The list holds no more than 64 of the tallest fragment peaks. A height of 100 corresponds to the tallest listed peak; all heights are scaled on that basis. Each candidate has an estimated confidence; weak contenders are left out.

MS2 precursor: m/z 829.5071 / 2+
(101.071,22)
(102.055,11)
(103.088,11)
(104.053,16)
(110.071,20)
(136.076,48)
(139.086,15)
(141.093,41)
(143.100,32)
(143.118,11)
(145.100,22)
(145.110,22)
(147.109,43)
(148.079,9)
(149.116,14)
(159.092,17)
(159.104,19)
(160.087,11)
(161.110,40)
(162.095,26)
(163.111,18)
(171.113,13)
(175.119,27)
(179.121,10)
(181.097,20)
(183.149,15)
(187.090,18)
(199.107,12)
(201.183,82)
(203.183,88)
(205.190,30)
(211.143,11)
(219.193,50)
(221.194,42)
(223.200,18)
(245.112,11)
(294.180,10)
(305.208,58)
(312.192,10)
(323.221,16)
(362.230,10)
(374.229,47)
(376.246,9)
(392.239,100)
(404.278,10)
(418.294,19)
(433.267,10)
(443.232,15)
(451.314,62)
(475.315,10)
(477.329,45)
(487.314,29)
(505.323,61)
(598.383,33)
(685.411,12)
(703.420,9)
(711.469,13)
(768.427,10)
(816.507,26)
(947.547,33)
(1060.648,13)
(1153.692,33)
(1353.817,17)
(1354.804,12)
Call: [iTRAQ8plex]-SIPTLMIFK[iTRAQ8plex]
Estimated probability: 0.99
Modifications: an iTRAQ 8-plex tag on the N-terminus and an iTRAQ 8-plex tag on K9
Calculated monoisotopic mass: 1657.0098 Da
Error: -6.1 ppm
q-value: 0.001
Source protein: Thioredoxin (trxA, B0JMT7)
Observed mass: 1657.000 Da
Annotation: 104.053: imm M | 294.180: int. IPT-H2O | 305.208: tag ion | 312.192: int. IPT | 392.239: b1 | 443.232: int. PTLM | 451.314: y1 | 477.329: a2 | 487.314: b2-H2O | 505.323: b2 | 598.383: y2 | 685.411: b4-H2O | 703.420: b4 | 711.469: y3 | 816.507: b5 | 947.547: b6 | 1060.648: b7 | 1153.692: y7

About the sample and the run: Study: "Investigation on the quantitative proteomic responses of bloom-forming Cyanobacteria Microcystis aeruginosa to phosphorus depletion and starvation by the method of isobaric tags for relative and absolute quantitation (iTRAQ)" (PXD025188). Sampled organism(s): Microcystis aeruginosa. Recorded for this sample: strain: FACHB-905; material: cells; medium: BG-11 with varied phosphorus; time: 7 days; mixed conditions: phosphorus 5.4 mg/L (2 replicates), 0.054 mg/L (3 replicates), 0 mg/L (3 replicates); fraction: SCX fraction 10. Digestion enzyme: trypsin. For these measurements the instrument was Q Exactive HF and fragmentation was done by HCD.